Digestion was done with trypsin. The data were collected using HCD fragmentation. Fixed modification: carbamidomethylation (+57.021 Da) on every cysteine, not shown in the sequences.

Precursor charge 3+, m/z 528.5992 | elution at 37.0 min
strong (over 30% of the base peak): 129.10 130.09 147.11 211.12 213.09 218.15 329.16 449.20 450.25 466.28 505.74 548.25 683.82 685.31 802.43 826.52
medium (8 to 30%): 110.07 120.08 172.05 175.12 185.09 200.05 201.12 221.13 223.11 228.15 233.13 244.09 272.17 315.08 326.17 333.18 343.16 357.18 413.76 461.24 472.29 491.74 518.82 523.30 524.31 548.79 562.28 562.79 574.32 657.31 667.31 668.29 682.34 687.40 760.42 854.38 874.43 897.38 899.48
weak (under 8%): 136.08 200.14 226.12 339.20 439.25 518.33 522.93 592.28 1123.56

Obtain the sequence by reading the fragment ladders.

Precursor: m/z 528.5992; charge: 3+; neutral mass: 1582.776 Da.

y ladder as read from the C-terminus, with water plus a proton (19.018) as the base:
y1 147.11: +128.09 = K
y2 218.15: +71.04 = A
y3 333.18: +115.03 = possibly D
y4 461.24: +128.06 = Q
y5 574.32: +113.08 = L/I
y6 687.40: +113.08 = L/I
y7 802.43: +115.03 = D
y8 899.48: +97.05 = P
Last y ion to MH+: 684.30 = a gap, left open

b ladder, starting at 1.007 for a proton, read from the N-terminus:
b? 548.25: +547.24 = a gap, left open
b? 685.31: +137.06 = H
b? 897.38: +212.07 = possibly D + P (order not shown)
b? 1123.56: +226.18 = possibly L/I + L/I

That gives [547.24]HPDLLQ[115.03]AK; these steps do not settle the rest. L = Leu or Ile.

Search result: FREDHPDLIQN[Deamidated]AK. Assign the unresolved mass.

FRED weighs 547.239, for the gap of 547.24.
N[Deamidated] weighs 115.027, for the gap of 115.03.
Calculated mass 1582.774 Da; observed 1582.776 Da.

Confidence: 99%
Ion assignments: 147.11: y1+ +K | 218.15: y2+ +A | 333.18: y3+ +N[Deamidated] | 461.24: y4+ +Q | 574.32: y5+ +I | 687.40: y6+ +L | 802.43: y7+ +D | 899.48: y8+ +P | 450.25: y8++ | 548.25: b4+ | 685.31: b5+ +H | 343.16: b5++ | 897.38: b7+ +PD | 449.20: b7++ | 505.74: b8++ +L | 1123.56: b9+ +I | 562.28: b9++ | 683.82: b11++ +QN[Deamidated] | 129.10: y1-H2O+ | 130.09: y1-NH3+ | 200.14: y2-H2O+ | 201.12: y2-NH3+ | 657.31: a5+ | 522.93: prec-NH3+++ | 185.09: int. PD-CO | 213.09: int. PD | 244.09: int. QN[Deamidated] | 326.17: int. PDL | 357.18: int. IQN[Deamidated] | 439.25: int. PDLI | 682.34: int. PDLIQN[Deamidated] | 110.07: Imm-H | 120.08: Imm-F